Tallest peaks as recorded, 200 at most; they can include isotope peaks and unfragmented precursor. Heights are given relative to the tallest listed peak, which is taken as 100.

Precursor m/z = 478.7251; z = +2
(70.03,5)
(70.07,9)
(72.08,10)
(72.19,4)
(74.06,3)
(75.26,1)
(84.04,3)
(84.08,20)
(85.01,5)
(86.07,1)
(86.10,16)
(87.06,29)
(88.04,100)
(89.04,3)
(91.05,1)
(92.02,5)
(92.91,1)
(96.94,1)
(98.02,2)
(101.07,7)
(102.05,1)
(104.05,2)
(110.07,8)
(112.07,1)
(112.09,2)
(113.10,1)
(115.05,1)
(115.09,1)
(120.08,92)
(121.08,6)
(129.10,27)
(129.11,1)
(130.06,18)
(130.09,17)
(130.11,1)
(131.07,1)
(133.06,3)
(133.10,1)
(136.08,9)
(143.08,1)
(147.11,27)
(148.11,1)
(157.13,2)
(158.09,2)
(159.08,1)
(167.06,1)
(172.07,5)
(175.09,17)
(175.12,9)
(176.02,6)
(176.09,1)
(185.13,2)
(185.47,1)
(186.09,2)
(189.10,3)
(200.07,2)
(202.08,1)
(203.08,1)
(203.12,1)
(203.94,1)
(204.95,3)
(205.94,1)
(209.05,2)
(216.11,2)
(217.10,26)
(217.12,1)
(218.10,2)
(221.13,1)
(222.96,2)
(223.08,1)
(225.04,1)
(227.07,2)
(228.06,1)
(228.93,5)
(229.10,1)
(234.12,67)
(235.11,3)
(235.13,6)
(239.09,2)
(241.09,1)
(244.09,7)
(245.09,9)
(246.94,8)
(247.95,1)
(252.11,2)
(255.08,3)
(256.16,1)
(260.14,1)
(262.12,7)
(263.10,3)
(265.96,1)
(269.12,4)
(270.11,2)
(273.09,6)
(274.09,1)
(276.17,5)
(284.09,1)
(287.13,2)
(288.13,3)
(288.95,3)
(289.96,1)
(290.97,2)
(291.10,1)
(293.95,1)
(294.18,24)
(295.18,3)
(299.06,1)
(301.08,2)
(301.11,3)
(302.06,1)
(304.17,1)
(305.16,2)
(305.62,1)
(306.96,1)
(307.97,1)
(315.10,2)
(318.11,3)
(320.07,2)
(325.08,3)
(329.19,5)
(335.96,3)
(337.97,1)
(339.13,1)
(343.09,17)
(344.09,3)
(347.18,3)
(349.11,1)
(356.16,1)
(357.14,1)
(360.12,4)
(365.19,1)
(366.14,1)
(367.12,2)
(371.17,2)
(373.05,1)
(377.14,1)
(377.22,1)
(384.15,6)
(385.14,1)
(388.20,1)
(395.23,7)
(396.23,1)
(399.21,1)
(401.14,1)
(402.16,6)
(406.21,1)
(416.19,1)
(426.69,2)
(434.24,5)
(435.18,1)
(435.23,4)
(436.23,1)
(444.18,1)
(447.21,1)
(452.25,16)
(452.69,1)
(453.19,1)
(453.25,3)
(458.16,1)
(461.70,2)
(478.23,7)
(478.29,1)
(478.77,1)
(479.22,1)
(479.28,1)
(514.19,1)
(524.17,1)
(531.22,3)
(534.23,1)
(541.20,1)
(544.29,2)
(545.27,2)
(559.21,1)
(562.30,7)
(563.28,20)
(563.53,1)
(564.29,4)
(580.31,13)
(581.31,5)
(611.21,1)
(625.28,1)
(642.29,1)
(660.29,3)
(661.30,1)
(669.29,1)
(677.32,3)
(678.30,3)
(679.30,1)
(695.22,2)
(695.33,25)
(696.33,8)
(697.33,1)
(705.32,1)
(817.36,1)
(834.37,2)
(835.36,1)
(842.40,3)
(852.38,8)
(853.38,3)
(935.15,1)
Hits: {"NFN(deam)QGTFK": "near certain"}
Mods: deamidation on N3
Calculated monoisotopic mass: 955.4399 Da
Backbone bonds with an ion: 7 of 7
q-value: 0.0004
From protein: Putative Nitrite oxidoreductase, cytochrome c containing membrane subunit (NITMOv2_3640, A0A0K2GHE3)
Residues: 89-96
Organism: Nitrospira moscoviensis
Measured neutral mass: 955.436 Da
Peak identities:
- 74.06: Imm-T
- 84.04: Imm-Q-17
- 84.08: Imm-K-17
- 87.06: a_1
- 101.07: Imm-Q
- 120.08: Imm-F
- 121.08: Imm-F M+1
- 129.10: y_1-18
- 130.09: y_1-17
- 147.11: y_1
- 148.11: y_1 M+1
- 158.09: internal-QG-28
- 159.08: internal-GT
- 186.09: internal-QG
- 234.12: a_2
- 235.11: internal-FN(deam)-28
- 235.13: a_2 M+1
- 244.09: internal-N(deam)Q
- 245.09: b_2-17
- 262.12: b_2
- 263.10: internal-FN(deam)
- 269.12: internal-QGT-18
- 276.17: y_2-18
- 287.13: internal-QGT
- 294.18: y_2
- 295.18: y_2 M+1
- 301.11: internal-N(deam)QG
- 360.12: b_3-17
- 377.14: b_3
- 377.22: y_3-18
- 395.23: y_3
- 402.16: internal-N(deam)QGT
- 452.25: y_4
- 453.25: y_4 M+1
- 562.30: y_5-18
- 563.28: y_5-17
- 564.29: y_5-17 M+1
- 580.31: y_5
- 581.31: y_5 M+1
- 677.32: y_6-18
- 678.30: y_6-17
- 679.30: y_6-17 M+1
- 695.33: y_6
- 696.33: y_6 M+1
- 697.33: y_6 M+2
- 842.40: y_7

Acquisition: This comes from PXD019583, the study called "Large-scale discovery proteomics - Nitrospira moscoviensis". Taxonomy: Nitrospira moscoviensis. Sample details: run type: fraction series; strain: M-1; genome: NZ_CP011801.1; material: cells; medium: NOB mineral salts medium with nitrite; setting: membrane bioreactor, steady state; extract: soluble protein fraction, high pH reversed-phase fractionated; fraction: high pH fraction 3. Proteins were subjected to digestion with trypsin. MS used: Q Exactive.